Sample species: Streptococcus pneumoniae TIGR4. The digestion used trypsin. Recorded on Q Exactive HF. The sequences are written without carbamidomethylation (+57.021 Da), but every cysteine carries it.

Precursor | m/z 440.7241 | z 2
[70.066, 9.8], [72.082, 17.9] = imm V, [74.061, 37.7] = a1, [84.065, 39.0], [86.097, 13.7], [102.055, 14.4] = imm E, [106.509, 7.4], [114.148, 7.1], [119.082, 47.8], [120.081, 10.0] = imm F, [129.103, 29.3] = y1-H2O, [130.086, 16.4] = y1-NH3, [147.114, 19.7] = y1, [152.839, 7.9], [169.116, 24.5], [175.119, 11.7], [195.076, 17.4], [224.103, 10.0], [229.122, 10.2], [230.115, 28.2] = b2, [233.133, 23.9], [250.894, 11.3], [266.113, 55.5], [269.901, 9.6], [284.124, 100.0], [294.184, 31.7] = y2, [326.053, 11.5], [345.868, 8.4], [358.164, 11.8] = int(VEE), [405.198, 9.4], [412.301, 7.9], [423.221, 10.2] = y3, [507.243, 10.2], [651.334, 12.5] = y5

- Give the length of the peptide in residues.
  7 residues.

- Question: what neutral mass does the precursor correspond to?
  That works out to 879.434 Da: (m/z − 1.00728) × 2.

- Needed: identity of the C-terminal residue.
  Lysine, written K.

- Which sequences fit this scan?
  * TQVEEFK	0.95

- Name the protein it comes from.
  ABC transporter substrate-binding protein (SP_1069, A0A0H2UPV6), residues 197 to 203.

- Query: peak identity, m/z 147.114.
  mz=147.114; ion=y1; description=the last residue (K), charge 1+

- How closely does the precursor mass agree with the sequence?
  Against the calculated m/z of 440.7242, the error is -0.2 ppm.

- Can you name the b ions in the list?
  b2.